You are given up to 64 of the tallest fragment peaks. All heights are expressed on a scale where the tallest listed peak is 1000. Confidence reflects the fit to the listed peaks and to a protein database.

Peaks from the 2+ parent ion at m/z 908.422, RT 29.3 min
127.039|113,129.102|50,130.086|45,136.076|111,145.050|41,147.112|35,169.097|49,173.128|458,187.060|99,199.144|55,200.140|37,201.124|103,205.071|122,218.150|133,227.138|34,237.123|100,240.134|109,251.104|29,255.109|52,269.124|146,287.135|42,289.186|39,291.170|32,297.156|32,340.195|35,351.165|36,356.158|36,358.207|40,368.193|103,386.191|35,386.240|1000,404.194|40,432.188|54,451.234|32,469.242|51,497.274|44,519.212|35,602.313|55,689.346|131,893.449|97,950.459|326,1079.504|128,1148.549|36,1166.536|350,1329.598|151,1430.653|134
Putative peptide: SIGGATYSEGGFSSEPAAK, probability 99%
Modifications: none
Intensity explained: 77%
From protein: chitinase (AFUA_5G03530, Q4WEM4)
Neutral mass: 1814.829 Da
Peptide ends: one end was not made by the enzyme
Labelled peaks: 129.102 is y1-H2O | 130.086 is y1-NH3 | 136.076 is imm(Y) | 147.112 is y1 | 169.097 is int PA | 173.128 is a2 | 200.140 is y2-H2O | 201.124 is b2 | 218.150 is y2 | 240.134 is b3-H2O | 251.104 is int YS | 287.135 is int GGAT | 289.186 is y3 | 297.156 is b4-H2O | 368.193 is b5-H2O | 386.240 is y4 | 469.242 is b6-H2O | 497.274 is y5-H2O | 602.313 is y6 | 689.346 is y7 | 893.449 is y9 | 950.459 is y10 | 1079.504 is y11 | 1166.536 is y12 | 1329.598 is y13 | 1430.653 is y14

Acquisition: The sample: material: resting conidia. The enzyme used for digestion was trypsin. Spectrometer: Q Exactive.